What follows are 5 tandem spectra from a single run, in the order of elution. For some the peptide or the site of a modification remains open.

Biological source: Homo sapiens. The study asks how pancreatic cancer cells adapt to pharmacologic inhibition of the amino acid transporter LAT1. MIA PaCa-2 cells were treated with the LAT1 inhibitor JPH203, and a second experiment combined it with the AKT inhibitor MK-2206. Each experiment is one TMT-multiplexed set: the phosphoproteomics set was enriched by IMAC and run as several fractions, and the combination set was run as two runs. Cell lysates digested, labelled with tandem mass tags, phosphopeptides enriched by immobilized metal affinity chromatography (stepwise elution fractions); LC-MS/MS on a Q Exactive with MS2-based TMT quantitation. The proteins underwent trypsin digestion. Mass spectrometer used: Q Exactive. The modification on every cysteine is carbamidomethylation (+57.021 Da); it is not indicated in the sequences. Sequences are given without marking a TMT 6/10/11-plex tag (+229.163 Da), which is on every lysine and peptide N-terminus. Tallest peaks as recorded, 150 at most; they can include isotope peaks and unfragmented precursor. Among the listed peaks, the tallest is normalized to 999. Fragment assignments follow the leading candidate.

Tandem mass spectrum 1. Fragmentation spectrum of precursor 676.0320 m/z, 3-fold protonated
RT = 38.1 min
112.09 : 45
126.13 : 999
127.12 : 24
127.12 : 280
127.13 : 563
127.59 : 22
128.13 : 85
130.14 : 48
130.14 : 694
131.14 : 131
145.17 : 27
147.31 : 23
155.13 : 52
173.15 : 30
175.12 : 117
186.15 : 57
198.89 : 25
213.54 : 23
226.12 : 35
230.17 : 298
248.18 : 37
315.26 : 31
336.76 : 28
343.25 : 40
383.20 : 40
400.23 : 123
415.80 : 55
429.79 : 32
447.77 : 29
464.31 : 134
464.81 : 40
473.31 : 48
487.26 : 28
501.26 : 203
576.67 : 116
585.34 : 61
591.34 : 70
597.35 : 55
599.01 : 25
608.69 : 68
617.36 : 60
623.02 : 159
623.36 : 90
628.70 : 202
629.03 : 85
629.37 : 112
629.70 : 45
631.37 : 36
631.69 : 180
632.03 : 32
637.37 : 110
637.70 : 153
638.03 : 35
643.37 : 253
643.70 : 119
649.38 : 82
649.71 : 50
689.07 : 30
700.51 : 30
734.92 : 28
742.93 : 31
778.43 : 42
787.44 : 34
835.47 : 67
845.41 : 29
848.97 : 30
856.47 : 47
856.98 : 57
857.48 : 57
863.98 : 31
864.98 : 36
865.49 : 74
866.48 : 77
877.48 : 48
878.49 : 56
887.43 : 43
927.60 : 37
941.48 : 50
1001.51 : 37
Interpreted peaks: 175.12 (y1) | 400.23 (y3) | 1001.51 (y9) | 501.26 (y9²⁺) | 343.25 (b1) | 700.51 (b2) | 429.79 (b4²⁺) | 383.20 (y3-NH3) | 887.43 (y8-NH3) | 927.60 (b5-H3PO4) | 464.31 (b5-H3PO4²⁺) | 315.26 (a1) | 112.09 (immonium R-NH3) | 230.17 (tag ion) | 126.13 (reporter ion) | 127.12 (reporter ion) | 127.12 (reporter ion) | 127.13 (reporter ion) | 128.13 (reporter ion) | 130.14 (reporter ion) | 130.14 (reporter ion) | 131.14 (reporter ion) | 464.81 (b5-H3PO4²⁺ iso1)
Proposed sequence: LKGTS[+79.9663]PSSSSRPQR [0.98]

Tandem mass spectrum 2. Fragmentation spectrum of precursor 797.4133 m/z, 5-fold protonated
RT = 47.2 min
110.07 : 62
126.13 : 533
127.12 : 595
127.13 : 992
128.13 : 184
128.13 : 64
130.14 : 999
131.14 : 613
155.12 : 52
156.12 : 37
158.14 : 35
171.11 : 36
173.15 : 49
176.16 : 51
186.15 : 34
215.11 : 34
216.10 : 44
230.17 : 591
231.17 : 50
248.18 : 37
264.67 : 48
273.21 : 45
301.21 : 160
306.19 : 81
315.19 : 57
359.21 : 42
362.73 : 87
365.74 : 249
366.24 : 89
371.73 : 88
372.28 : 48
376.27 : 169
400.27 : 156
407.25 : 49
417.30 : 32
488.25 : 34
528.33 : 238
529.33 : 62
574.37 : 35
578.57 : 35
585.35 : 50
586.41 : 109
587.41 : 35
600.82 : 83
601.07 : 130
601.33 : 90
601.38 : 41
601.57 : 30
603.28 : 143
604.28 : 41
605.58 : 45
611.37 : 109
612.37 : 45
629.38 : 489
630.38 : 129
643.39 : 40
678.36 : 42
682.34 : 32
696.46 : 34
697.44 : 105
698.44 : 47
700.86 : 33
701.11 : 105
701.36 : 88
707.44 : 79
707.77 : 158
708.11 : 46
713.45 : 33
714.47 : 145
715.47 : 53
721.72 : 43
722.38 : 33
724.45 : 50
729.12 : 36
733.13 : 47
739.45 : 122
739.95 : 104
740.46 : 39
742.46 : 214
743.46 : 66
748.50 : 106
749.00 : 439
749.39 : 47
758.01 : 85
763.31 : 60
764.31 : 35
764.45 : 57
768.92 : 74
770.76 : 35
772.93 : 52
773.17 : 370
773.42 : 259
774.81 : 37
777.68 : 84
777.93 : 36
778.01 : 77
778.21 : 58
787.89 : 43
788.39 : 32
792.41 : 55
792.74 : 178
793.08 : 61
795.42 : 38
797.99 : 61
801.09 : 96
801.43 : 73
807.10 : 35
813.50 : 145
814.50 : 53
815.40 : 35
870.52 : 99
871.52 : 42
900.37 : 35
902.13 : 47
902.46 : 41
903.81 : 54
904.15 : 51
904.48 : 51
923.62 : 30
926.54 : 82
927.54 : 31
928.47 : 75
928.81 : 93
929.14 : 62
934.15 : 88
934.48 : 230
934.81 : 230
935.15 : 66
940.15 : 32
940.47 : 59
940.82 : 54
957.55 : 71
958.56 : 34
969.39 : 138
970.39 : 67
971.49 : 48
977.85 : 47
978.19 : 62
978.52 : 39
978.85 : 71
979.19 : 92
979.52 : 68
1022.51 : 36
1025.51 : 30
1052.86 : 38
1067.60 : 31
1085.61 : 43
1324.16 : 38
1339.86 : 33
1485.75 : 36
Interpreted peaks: 376.27 (y1) | 365.74 (y4²⁺) | 301.21 (b1) | 400.27 (b2) | 528.33 (b3) | 629.38 (b4) | 742.46 (b5) | 813.50 (b6) | 870.52 (b7) | 957.55 (b8) | 1085.61 (b9) | 1485.75 (b13) | 713.45 (y4-NH3) | 787.89 (y12-H3PO4²⁺) | 611.37 (b4-H2O) | 724.45 (b5-H2O) | 1067.60 (b9-H2O) | 273.21 (a1) | 372.28 (a2) | 601.38 (a4) | 714.47 (a5) | 216.10 (internal-AGS) | 230.17 (tag ion) | 126.13 (reporter ion) | 127.12 (reporter ion) | 127.13 (reporter ion) | 128.13 (reporter ion) | 128.13 (reporter ion) | 130.14 (reporter ion) | 131.14 (reporter ion) | 231.17 (tag ion iso1) | 366.24 (y4²⁺ iso1) | 529.33 (b3 iso1) | 612.37 (b4-H2O iso1) | 630.38 (b4 iso1) | 715.47 (a5 iso1) | 743.46 (b5 iso1) | 788.39 (y12-H3PO4²⁺ iso1) | 814.50 (b6 iso1) | 871.52 (b7 iso1) | 958.56 (b8 iso1)
Proposed sequence: AVQTLAGSQPTSDKPSQRPSESTNCS[+79.9663]PTRK [0.40]; alternatively AVQTLAGSQPTSDKPSQRPS[+79.9663]ESTNCSPTRK [0.15]; alternatively AVQTLAGSQPTSDKPSQRPSES[+79.9663]TNCSPTRK [0.15]; alternatively AVQTLAGSQPTSDKPSQRPSEST[+79.9663]NCSPTRK [0.10]; alternatively another sequence or form [0.20]

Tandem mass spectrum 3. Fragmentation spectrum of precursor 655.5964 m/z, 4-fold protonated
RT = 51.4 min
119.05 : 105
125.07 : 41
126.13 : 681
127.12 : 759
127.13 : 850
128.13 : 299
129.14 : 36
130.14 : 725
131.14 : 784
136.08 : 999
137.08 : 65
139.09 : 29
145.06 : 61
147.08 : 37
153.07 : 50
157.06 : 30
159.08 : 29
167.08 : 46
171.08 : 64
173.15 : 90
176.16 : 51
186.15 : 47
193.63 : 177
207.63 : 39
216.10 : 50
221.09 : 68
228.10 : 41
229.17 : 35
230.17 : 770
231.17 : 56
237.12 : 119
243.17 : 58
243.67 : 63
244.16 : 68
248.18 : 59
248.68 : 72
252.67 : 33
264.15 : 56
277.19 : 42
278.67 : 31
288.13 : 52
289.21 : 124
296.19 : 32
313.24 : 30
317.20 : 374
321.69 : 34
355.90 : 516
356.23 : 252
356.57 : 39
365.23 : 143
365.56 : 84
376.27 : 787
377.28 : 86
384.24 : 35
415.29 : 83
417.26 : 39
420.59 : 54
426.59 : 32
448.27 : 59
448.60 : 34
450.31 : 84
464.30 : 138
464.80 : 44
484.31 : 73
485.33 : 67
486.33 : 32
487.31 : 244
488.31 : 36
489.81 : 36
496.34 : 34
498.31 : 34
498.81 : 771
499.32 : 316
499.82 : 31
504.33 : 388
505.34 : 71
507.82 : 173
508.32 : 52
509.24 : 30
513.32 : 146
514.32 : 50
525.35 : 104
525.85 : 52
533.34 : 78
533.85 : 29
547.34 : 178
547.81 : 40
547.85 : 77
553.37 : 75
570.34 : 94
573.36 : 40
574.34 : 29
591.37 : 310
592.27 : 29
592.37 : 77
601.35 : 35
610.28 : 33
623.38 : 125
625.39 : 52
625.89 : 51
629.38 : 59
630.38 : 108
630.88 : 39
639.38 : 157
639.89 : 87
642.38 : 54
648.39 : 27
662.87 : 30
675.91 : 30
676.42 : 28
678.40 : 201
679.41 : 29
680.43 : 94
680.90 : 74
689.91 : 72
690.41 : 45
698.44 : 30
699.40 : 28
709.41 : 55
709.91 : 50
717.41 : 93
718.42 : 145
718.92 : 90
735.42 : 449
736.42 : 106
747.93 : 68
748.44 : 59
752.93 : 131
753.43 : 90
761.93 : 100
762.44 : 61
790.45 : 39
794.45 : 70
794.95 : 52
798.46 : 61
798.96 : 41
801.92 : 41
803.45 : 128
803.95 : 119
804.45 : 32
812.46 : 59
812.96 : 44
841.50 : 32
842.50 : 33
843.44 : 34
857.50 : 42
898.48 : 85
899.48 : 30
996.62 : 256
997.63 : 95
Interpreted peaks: 376.27 (y1) | 504.33 (y2) | 252.67 (y2²⁺) | 591.37 (y3) | 296.19 (y3²⁺) | 678.40 (y4) | 735.42 (y5) | 898.48 (y6) | 317.20 (b1) | 513.32 (b3) | 570.34 (b4) | 464.30 (b5²⁺) | 547.81 (b6²⁺) | 486.33 (y2-H2O) | 487.31 (y2-NH3) | 244.16 (y2-NH3²⁺) | 573.36 (y3-H2O) | 574.34 (y3-NH3) | 717.41 (y5-H2O) | 996.62 (b6-H3PO4) | 498.81 (b6-H3PO4²⁺) | 547.34 (b7-H3PO4²⁺) | 639.38 (b9-H3PO4²⁺) | 689.91 (b10-H3PO4²⁺) | 718.42 (b11-H3PO4²⁺) | 761.93 (b12-H3PO4²⁺) | 801.92 (b12-H2O²⁺) | 812.46 (b13-H3PO4²⁺) | 289.21 (a1) | 485.33 (a3) | 145.06 (internal-GS) | 159.08 (internal-TG) | 216.10 (internal-SQ) | 221.09 (internal-YG) | 415.29 (internal-GK) | 136.08 (immonium Y) | 230.17 (tag ion) | 126.13 (reporter ion) | 127.12 (reporter ion) | 127.13 (reporter ion) | 128.13 (reporter ion) | 129.14 (reporter ion) | 130.14 (reporter ion) | 131.14 (reporter ion) | 137.08 (immonium Y iso1) | 231.17 (tag ion iso1) | 377.28 (y1 iso1) | 464.80 (b5²⁺ iso1) | 488.31 (y2-NH3 iso1) | 499.32 (b6-H3PO4²⁺ iso1) | 499.82 (b6-H3PO4²⁺ iso2) | 505.34 (y2 iso1) | 514.32 (b3 iso1) | 547.85 (b7-H3PO4²⁺ iso1) | 592.37 (y3 iso1) | 639.89 (b9-H3PO4²⁺ iso1) | 690.41 (b10-H3PO4²⁺ iso1) | 718.92 (b11-H3PO4²⁺ iso1) | 736.42 (y5 iso1) | 762.44 (b12-H3PO4²⁺ iso1) | 812.96 (b13-H3PO4²⁺ iso1) | 899.48 (y6 iso1) | 997.63 (b6-H3PO4 iso1)
Proposed sequence: SPVGKS[+79.9663]PPSTGSTYGSSQK [0.99]

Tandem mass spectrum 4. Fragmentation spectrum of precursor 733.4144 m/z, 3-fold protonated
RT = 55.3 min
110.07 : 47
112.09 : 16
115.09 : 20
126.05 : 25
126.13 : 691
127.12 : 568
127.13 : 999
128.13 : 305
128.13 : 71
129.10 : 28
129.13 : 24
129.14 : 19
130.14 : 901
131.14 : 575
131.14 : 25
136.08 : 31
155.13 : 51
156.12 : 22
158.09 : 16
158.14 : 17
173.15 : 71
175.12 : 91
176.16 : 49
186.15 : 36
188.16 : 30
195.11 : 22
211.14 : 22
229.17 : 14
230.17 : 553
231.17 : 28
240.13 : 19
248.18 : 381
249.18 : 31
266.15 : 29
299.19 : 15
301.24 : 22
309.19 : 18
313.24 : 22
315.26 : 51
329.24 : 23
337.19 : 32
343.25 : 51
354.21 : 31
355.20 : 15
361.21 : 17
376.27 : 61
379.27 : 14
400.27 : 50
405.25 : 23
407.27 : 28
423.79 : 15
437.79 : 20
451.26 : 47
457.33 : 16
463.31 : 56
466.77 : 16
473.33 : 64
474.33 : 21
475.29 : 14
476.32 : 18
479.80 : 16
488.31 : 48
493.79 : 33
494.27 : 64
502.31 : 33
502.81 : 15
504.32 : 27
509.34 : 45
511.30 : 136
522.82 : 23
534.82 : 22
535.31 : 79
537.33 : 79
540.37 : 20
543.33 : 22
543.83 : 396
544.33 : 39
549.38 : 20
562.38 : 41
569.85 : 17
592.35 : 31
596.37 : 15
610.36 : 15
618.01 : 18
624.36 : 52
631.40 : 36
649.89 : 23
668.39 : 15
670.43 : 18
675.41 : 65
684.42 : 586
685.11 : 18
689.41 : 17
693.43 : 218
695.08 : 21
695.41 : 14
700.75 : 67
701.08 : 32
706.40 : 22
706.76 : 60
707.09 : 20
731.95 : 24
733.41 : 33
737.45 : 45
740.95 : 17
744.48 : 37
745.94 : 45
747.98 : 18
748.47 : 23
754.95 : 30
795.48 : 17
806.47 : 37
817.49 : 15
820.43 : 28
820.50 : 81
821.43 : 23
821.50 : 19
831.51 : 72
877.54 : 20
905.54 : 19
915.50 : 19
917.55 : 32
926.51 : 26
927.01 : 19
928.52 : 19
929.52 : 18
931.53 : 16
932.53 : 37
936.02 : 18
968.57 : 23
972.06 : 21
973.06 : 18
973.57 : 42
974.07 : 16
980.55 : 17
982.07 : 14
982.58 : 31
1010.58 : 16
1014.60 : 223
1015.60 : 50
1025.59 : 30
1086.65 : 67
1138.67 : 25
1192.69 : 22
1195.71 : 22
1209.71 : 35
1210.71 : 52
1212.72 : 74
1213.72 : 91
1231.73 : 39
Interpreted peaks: 175.12 (y1) | 511.30 (y5) | 610.36 (y6) | 820.50 (y8) | 917.55 (y9) | 1014.60 (y10) | 361.21 (b1) | 437.79 (b3²⁺) | 502.31 (b4²⁺) | 158.09 (y1-NH3) | 494.27 (y5-NH3) | 493.79 (b4-NH3²⁺) | 1086.65 (b5-H3PO4) | 543.83 (b5-H3PO4²⁺) | 592.35 (b6-H3PO4²⁺) | 689.41 (b8-H3PO4²⁺) | 745.94 (b9-H3PO4²⁺) | 795.48 (b10-H3PO4²⁺) | 700.75 (prec-H3PO4³⁺) | 733.41 (prec³⁺) | 240.13 (internal-PAA) | 266.15 (internal-PPA) | 337.19 (internal-PPAA) | 405.25 (internal-PPPL) | 407.27 (internal-PPLV) | 504.32 (internal-PPPLV) | 112.09 (immonium R-NH3) | 230.17 (tag ion) | 126.13 (reporter ion) | 127.12 (reporter ion) | 127.13 (reporter ion) | 128.13 (reporter ion) | 128.13 (reporter ion) | 129.13 (reporter ion) | 129.14 (reporter ion) | 130.14 (reporter ion) | 131.14 (reporter ion) | 131.14 (reporter ion) | 231.17 (tag ion iso1) | 502.81 (b4²⁺ iso1) | 544.33 (b5-H3PO4²⁺ iso1) | 701.08 (prec-H3PO4³⁺ iso1) | 821.50 (y8 iso1) | 1015.60 (y10 iso1)
Proposed sequence: MRKET[+79.9663]PPPLVPPAAR [0.99]

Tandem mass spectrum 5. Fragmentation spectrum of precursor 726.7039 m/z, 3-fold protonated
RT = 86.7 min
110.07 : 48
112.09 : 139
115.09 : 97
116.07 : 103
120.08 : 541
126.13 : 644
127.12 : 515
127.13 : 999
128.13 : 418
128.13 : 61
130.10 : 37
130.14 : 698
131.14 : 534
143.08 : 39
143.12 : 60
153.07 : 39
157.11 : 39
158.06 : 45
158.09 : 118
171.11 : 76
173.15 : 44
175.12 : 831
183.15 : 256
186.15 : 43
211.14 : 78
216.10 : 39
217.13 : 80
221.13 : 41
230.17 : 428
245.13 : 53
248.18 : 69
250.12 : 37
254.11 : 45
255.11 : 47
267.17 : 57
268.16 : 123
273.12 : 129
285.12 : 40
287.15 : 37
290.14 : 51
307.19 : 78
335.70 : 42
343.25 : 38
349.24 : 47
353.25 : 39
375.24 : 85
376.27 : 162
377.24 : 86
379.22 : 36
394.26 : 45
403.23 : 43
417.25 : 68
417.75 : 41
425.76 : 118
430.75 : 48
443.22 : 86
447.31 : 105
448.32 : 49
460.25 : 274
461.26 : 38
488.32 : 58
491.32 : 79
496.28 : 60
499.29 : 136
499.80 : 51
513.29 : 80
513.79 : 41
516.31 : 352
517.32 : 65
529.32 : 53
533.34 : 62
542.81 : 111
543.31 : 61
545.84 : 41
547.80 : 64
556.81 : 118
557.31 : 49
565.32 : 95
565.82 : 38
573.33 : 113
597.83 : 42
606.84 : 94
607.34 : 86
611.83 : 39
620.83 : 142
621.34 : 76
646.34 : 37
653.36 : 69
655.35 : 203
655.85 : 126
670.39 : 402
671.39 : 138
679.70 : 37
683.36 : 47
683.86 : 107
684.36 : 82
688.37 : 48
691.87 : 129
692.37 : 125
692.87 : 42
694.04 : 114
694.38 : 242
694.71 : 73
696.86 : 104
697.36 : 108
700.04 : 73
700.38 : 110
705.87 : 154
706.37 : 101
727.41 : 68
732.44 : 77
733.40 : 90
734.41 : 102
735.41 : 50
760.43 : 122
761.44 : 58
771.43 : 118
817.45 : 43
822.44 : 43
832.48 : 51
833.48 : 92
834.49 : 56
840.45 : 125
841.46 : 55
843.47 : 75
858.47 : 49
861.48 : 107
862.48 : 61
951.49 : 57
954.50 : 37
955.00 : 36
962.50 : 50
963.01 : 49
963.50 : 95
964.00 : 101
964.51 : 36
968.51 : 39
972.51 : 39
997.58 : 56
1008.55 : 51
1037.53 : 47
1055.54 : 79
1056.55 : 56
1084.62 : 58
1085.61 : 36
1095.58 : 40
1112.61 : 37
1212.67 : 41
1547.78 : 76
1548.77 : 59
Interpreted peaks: 175.12 (y1) | 290.14 (y2) | 403.23 (y3) | 460.25 (y4) | 573.33 (y5) | 670.39 (y6) | 335.70 (y6²⁺) | 771.43 (y7) | 377.24 (b1) | 533.34 (b2) | 267.17 (b2²⁺) | 513.29 (b6²⁺) | 1112.61 (b7) | 556.81 (b7²⁺) | 620.83 (b8²⁺) | 157.11 (y1-H2O) | 158.09 (y1-NH3) | 273.12 (y2-NH3) | 443.22 (y4-NH3) | 653.36 (y6-NH3) | 840.45 (y8-H3PO4) | 968.51 (y9-H3PO4) | 1055.54 (y10-H3PO4) | 1547.78 (y14-H3PO4) | 516.31 (b2-NH3) | 307.19 (b3-NH3²⁺) | 760.43 (b4-NH3) | 861.48 (b5-NH3) | 430.75 (b5-H2O²⁺) | 1008.55 (b6-NH3) | 1095.58 (b7-NH3) | 547.80 (b7-H2O²⁺) | 611.83 (b8-H2O²⁺) | 655.35 (b9-H3PO4²⁺) | 705.87 (b10-H3PO4²⁺) | 349.24 (a1) | 694.04 (prec-H3PO4³⁺) | 143.12 (internal-IG-CO) | 171.11 (internal-IG) | 183.15 (internal-PI-CO) | 211.14 (internal-PI) | 216.10 (internal-SQ) | 217.13 (internal-PF-CO) | 245.13 (internal-PF) | 268.16 (internal-PIG) | 496.28 (internal-PIGLD) | 112.09 (immonium R-NH3) | 120.08 (immonium F) | 230.17 (tag ion) | 126.13 (reporter ion) | 127.12 (reporter ion) | 127.13 (reporter ion) | 128.13 (reporter ion) | 128.13 (reporter ion) | 130.14 (reporter ion) | 131.14 (reporter ion) | 461.26 (y4 iso1) | 513.79 (b6²⁺ iso1) | 517.32 (b2-NH3 iso1) | 557.31 (b7²⁺ iso1) | 621.34 (b8²⁺ iso1) | 655.85 (b9-H3PO4²⁺ iso1) | 671.39 (y6 iso1) | 694.38 (prec-H3PO4³⁺ iso1) | 694.71 (prec-H3PO4³⁺ iso2) | 706.37 (b10-H3PO4²⁺ iso1) | 761.44 (b4-NH3 iso1) | 841.46 (y8-H3PO4 iso1) | 862.48 (b5-NH3 iso1) | 1056.55 (y10-H3PO4 iso1)
Proposed sequence: FRPFTFSQS[+79.9663]TPIGLDR [0.85]; alternatively FRPFTFS[+79.9663]QSTPIGLDR [0.10]